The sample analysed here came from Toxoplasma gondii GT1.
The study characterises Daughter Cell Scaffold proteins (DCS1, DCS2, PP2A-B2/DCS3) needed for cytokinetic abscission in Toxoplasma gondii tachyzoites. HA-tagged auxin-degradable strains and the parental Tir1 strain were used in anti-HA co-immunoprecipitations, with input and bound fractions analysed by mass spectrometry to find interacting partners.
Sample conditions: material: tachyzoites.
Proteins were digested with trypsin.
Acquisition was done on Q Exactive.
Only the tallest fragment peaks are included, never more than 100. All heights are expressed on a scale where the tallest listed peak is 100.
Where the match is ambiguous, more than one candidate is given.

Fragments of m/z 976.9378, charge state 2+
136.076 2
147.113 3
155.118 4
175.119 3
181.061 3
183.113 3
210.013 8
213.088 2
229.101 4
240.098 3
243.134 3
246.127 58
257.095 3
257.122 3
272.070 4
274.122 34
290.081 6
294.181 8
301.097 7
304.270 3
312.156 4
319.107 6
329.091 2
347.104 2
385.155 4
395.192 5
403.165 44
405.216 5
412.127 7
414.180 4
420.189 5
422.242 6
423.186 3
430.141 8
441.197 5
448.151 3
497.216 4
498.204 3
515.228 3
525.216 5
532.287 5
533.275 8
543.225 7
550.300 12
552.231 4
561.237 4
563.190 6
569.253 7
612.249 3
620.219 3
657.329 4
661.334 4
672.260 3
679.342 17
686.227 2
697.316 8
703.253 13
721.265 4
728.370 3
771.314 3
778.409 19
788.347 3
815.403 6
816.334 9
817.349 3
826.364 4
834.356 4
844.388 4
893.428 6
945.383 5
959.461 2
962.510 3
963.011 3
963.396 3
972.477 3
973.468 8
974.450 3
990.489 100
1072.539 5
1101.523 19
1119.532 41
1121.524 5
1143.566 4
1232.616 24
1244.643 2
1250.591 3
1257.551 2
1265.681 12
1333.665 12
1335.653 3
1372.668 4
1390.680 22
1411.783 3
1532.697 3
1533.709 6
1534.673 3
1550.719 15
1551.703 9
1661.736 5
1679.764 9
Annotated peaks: y1 at 147.113 | internal PD at 213.088 | internal LE at 243.134 | a2 at 246.127 | internal QQ at 257.122 | internal EC(cam)-H2O at 272.070 | b2 at 274.122 | internal EC(cam) at 290.081 | y2 at 294.181 | internal C(cam)GT-H2O at 301.097 | internal PDV at 312.156 | internal C(cam)GT at 319.107 | internal EC(cam)G-H2O at 329.091 | internal EC(cam)G at 347.104 | b3-H2O at 385.155 | b3 at 403.165 | y3-NH3 at 405.216 | y3 at 422.242 | internal EPDV at 441.197 | internal EC(cam)GT at 448.151 | y4-H2O at 532.287 | y4-NH3 at 533.275 | y4 at 550.300 | b4 at 563.190 | internal PDVEQ at 569.253 | b5 at 620.219 | y5-H2O at 661.334 | y5 at 679.342 | internal PDVEQQ at 697.316 | b6-H2O at 703.253 | b6 at 721.265 | y6 at 778.409 | b7-H2O at 816.334 | b7 at 834.356 | b8-H2O at 945.383 | b8 at 963.396 | y8-H2O at 972.477 | y8-NH3 at 973.468 | y8 at 990.489 | y9-H2O at 1101.523 | y9 at 1119.532 | y10 at 1232.616 | y11 at 1333.665 | y12-H2O at 1372.668 | y12 at 1390.680 | y13-H2O at 1532.697 | y13 at 1550.719 | y14-H2O at 1661.736 | y14 at 1679.764
Potential peptides:
* C(cam)LEC(cam)GTIEPDVEQQFK, very strong
Modifications: carbamidomethylation on C1 and carbamidomethylation on C4
Molecular formula: C82H129N21O30S2
Calculated monoisotopic mass: 1951.8656 Da
Share of listed intensity explained: 74%
Protein match: DNA replication licensing factor MCM6 (TGGT1_219860, S7V1T5)
Protein positions: 248-263